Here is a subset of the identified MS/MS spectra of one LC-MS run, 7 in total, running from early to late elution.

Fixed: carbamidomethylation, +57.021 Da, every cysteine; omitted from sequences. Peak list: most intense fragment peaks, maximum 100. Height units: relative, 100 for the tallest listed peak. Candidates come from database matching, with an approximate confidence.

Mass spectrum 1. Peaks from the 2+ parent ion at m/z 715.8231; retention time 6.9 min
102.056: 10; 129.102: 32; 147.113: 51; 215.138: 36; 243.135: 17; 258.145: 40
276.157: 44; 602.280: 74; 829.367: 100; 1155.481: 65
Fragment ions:
102.056: imm(E)
129.102: y1-H2O
147.113: y1
215.138: a2
243.135: b2
258.145: y2-H2O
276.157: y2
602.280: y5
829.367: b7
1155.481: b10
Peptide: LEEEGRDPNDEK
Estimated confidence: good, 90%
Elemental formula: C57H91N17O26
Protein match: Long-chain-fatty-acid CoA ligase (MXAN_1528, Q1DC43)
Organism: Myxococcus xanthus

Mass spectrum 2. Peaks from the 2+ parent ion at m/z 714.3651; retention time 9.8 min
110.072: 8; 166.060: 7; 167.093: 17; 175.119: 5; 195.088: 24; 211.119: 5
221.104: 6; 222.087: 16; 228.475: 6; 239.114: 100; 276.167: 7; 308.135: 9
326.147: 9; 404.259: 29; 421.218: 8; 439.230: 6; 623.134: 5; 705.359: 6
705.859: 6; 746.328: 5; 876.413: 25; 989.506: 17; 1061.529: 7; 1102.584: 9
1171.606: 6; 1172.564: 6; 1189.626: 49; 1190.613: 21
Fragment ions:
110.072: imm(H)
211.119: a2
221.104: b2-H2O
239.114: b2
308.135: b3-H2O
326.147: b3
404.259: y3
421.218: b4-H2O
439.230: b4
705.359: p-H2O++
705.859: p-NH3++
876.413: y7
989.506: y8
1102.584: y9
1171.606: y10-H2O
1189.626: y10
Peptide: THSLINNEDTRK
Estimated confidence: good, 90%
Elemental formula: C58H98N20O22
Protein match: PrkA protein (prkA, Q1D060)
Organism: Myxococcus xanthus

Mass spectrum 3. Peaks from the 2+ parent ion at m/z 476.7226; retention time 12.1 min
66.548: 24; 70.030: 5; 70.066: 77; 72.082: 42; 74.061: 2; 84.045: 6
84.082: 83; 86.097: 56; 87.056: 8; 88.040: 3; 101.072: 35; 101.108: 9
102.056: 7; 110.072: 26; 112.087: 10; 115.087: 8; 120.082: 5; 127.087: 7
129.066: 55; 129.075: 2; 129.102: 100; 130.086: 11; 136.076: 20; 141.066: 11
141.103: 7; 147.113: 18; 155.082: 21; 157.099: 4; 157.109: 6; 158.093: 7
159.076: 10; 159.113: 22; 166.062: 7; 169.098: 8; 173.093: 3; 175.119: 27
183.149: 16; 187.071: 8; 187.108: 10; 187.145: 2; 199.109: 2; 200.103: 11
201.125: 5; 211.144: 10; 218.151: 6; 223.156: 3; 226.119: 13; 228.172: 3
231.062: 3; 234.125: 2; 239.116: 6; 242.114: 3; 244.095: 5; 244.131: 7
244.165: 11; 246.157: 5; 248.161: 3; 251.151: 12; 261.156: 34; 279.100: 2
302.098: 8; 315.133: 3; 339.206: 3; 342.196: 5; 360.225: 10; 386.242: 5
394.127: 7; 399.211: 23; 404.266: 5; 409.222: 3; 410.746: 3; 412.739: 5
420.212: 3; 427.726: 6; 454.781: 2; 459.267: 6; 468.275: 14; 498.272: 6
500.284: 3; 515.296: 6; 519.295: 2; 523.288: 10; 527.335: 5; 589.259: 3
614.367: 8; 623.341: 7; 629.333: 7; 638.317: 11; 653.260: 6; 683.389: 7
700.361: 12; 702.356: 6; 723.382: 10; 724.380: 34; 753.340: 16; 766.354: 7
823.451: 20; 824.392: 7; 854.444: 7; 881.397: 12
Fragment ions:
72.082: imm(V)
84.082: imm(K-NH3)
87.056: imm(N)
88.040: imm(D)
101.072: a2
101.108: imm(K)
129.066: b2
129.102: y1-H2O
130.086: y1-NH3
136.076: imm(Y)
147.113: y1
200.103: b3
244.095: int. GAD
244.131: y2-NH3
261.156: y2
302.098: int. ADD
315.133: b4
360.225: y3
394.127: int. DDY
523.288: y4
638.317: y5
753.340: y6
881.397: y8
Peptide: AGADDYVNK
Estimated confidence: firm, 99%
Elemental formula: C40H61N11O16
Protein match: Response regulator/adenylate cyclase (MXAN_7396, Q1CVS0)
Organism: Myxococcus xanthus

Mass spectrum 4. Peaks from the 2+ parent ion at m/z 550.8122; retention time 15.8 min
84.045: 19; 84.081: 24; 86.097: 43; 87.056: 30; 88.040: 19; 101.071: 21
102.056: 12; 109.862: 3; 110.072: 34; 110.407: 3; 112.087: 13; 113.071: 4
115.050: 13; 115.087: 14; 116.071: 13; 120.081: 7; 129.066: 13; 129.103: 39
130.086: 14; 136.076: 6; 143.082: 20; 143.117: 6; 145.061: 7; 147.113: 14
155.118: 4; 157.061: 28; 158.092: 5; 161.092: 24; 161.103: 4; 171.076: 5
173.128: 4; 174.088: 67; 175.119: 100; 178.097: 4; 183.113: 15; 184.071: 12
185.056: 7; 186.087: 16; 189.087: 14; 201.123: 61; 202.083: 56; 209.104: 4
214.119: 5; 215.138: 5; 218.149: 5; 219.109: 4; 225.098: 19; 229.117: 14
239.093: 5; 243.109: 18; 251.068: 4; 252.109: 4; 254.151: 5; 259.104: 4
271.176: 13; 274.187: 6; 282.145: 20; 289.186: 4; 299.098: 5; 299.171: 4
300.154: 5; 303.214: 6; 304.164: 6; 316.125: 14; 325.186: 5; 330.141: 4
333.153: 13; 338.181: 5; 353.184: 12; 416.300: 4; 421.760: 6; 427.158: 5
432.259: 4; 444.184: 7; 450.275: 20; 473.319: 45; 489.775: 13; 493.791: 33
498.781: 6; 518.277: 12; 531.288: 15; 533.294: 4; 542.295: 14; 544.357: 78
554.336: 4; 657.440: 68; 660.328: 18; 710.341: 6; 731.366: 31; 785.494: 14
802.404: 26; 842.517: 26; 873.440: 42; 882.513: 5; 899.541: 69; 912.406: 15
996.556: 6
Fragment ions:
84.045: imm(Q-NH3)
84.081: imm(K-NH3)
86.097: imm(L/I)
87.056: a1
101.071: imm(Q)
112.087: imm(R-NH3)
115.050: int. GG
129.066: int. AG
145.061: int. SG
158.092: y1-NH3
174.088: a2
175.119: y1
184.071: b2-H2O
185.056: b2-NH3
186.087: int. GQ
202.083: b2
243.109: int. GGQ
259.104: b3
299.098: b4-NH3
299.171: int. GQL
303.214: y2
316.125: b4
330.141: int. SGGQ
416.300: y3
421.760: y8++
427.158: b5-NH3
444.184: b5
450.275: y9++
473.319: y4
493.791: y10++
542.295: p-NH3++
544.357: y5
657.440: y6
785.494: y7
842.517: y8
882.513: y9-NH3
899.541: y9
Peptide: NSGGQLAGLKR
Estimated confidence: firm, 99%
Elemental formula: C45H81N17O15
Protein match: Dipeptidyl-peptidase (MXAN_2498, Q1D9F6)
Organism: Myxococcus xanthus
Likely co-fragmented peptide: EVAAAEQEVR/2 at m/z 551.28, with b2 229.117, y2 274.187, b3 300.154, y4 531.288, y5 660.328, y6 731.366, y7 802.404, y8 873.440

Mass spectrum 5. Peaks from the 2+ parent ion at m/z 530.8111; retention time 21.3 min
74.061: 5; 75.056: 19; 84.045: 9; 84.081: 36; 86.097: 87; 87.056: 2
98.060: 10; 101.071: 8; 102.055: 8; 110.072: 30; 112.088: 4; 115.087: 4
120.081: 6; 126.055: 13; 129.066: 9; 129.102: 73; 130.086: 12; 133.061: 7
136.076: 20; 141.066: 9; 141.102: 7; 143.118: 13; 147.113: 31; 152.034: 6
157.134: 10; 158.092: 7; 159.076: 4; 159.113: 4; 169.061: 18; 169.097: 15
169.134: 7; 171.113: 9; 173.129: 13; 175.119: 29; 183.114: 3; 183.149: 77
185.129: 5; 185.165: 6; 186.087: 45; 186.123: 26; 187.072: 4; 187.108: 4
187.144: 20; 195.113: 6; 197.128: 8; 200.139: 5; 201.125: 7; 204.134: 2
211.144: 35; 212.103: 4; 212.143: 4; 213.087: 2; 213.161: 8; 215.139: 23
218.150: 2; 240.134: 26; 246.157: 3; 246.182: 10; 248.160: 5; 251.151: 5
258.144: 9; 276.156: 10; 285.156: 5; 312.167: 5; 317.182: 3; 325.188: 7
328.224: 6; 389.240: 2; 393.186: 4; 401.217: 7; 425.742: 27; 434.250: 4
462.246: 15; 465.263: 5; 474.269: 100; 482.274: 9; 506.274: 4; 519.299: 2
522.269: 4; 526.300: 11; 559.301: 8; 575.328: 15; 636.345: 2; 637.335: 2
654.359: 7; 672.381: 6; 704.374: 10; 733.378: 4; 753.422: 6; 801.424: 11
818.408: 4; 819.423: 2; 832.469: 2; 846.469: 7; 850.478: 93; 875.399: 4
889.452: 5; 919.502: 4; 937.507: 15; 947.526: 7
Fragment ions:
84.045: imm(E-H2O)
84.081: imm(K-NH3)
86.097: imm(L/I)
101.071: imm(Q)
102.055: imm(E)
110.072: imm(H)
129.102: y1-H2O
130.086: y1-NH3
147.113: y1
169.134: int. PV-CO
183.149: a2
195.113: int. PP
197.128: int. PV
211.144: b2
251.151: int. HI
258.144: y2-H2O
276.156: y2
325.188: int. PVQ
389.240: y3
425.742: y7++
462.246: int. PVQH
465.263: y8-H2O++
474.269: y8++
526.300: y4
559.301: int. PPVQH
575.328: int. PVQHI
636.345: y5-H2O
637.335: y5-NH3
654.359: y5
672.381: b6
704.374: int. PVQHIE
753.422: y6
832.469: y7-H2O
850.478: y7
947.526: y8
Peptide: LPPVQHIEK
Estimated confidence: firm, 99%
Elemental formula: C49H81N13O13
Protein match: Elongation factor 4 (lepA, Q1D6M1)
Organism: Myxococcus xanthus

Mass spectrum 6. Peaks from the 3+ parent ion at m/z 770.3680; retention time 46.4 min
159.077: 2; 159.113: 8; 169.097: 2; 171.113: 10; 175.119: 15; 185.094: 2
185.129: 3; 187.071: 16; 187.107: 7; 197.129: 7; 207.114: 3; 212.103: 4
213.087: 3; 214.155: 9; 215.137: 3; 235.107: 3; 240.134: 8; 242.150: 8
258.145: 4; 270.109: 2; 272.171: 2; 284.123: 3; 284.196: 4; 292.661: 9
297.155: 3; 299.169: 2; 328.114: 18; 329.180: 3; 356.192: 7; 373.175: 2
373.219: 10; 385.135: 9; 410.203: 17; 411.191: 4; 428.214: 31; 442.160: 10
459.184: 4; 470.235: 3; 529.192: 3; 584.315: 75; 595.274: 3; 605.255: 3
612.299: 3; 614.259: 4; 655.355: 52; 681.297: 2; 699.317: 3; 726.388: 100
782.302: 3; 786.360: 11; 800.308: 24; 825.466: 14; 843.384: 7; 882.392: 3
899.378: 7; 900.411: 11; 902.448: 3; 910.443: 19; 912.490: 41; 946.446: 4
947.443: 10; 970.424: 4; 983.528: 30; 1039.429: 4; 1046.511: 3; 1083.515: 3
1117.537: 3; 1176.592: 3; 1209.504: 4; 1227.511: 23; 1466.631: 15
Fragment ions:
159.077: int. AS
159.113: int. SV-CO
169.097: int. AP
171.113: int. LG
175.119: y1
185.094: int. PS
187.071: int. GE
187.107: int. SV
212.103: int. PN
213.087: int. PD
214.155: a2
240.134: int. AAP
242.150: b2
258.145: int. VAS
270.109: int. GPD
284.123: int. GEP
292.661: y5++
299.169: b3
328.114: int. PDD
329.180: int. ASVA
356.192: y3-NH3
373.175: int. DVAS
373.219: y3
385.135: int. GPDD
410.203: b4-H2O
411.191: b4-NH3
428.214: b4
470.235: y4-NH3
584.315: y5
595.274: b6-NH3
612.299: b6
655.355: y6
726.388: y7
786.360: b8
843.384: b9
882.392: b10-H2O
900.411: b10
912.490: y9
983.528: y10
1209.504: b13-H2O
1227.511: b13
1466.631: b16-H2O
Peptide: QLGEPSSSGGPDDVASVAAPNPTR
Estimated confidence: good, 90%
Elemental formula: C95H153N29O38
Protein match: Uncharacterized protein (MXAN_0193, Q1DFU8)
Organism: Myxococcus xanthus

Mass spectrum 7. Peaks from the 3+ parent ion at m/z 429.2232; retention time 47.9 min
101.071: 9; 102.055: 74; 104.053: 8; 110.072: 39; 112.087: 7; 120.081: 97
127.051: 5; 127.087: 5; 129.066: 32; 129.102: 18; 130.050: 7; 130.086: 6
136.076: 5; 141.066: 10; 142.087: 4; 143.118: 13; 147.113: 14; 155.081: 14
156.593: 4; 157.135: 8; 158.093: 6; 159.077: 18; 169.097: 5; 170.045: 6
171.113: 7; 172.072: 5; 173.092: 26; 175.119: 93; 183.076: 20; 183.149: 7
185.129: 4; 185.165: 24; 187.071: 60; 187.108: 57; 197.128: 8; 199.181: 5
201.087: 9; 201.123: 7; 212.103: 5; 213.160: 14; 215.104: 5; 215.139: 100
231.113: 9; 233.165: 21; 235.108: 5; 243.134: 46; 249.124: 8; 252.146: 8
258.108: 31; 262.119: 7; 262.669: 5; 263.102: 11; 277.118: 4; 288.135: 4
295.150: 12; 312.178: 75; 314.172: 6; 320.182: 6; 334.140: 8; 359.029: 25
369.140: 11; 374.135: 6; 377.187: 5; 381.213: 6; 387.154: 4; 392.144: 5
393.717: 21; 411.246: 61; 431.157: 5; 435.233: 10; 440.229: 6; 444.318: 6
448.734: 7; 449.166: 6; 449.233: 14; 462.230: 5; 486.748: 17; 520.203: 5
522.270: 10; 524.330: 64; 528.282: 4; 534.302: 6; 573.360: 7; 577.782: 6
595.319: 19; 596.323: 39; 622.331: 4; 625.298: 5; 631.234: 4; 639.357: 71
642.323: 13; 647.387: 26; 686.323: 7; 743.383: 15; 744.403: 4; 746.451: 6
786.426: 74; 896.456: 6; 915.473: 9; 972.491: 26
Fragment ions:
101.071: int. AG-CO
102.055: imm(E)
110.072: imm(H)
112.087: imm(R-NH3)
120.081: imm(F)
129.066: int. AG
156.593: y2++
158.093: y1-NH3
159.077: int. GE-CO
173.092: int. EA-CO
175.119: y1
183.076: int. EA-H2O
185.165: int. LV-CO
187.071: int. GE
201.087: int. EA
213.160: int. LV
215.139: a2
235.108: int. FD-CO
243.134: b2
249.124: int. EF-CO
258.108: int. EAG
262.669: y4++
263.102: int. FD
277.118: int. EF
295.150: y2-NH3
312.178: y2
314.172: b3
320.182: y5++
334.140: int. GEF
374.135: int. EFD-H2O
387.154: int. EAGE
392.144: int. EFD
393.717: y6++
411.246: y3
449.166: int. GEFD
449.233: y7-H2O++
486.748: y8++
522.270: y9++
524.330: y4
577.782: y10-H2O++
622.331: y5-NH3
639.357: y5
786.426: y6
915.473: y7
972.491: y8
Peptide: IEAGEFDLVHR
Estimated confidence: firm, 99%
Elemental formula: C57H88N16O18
Protein match: Glycosyl transferase, group 1 (MXAN_7441, Q1CVM7)
Organism: Myxococcus xanthus

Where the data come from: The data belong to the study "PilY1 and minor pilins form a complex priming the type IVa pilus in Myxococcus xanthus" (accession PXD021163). The biological material was derived from Myxococcus xanthus DK 1622. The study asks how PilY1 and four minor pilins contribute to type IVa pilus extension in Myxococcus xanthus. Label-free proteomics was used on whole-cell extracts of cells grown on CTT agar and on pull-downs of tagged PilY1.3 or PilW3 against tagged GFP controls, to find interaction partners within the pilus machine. Experimental condition: strain: DK1622 derivative. Proteolytic enzyme: trypsin. Measured on Q Exactive.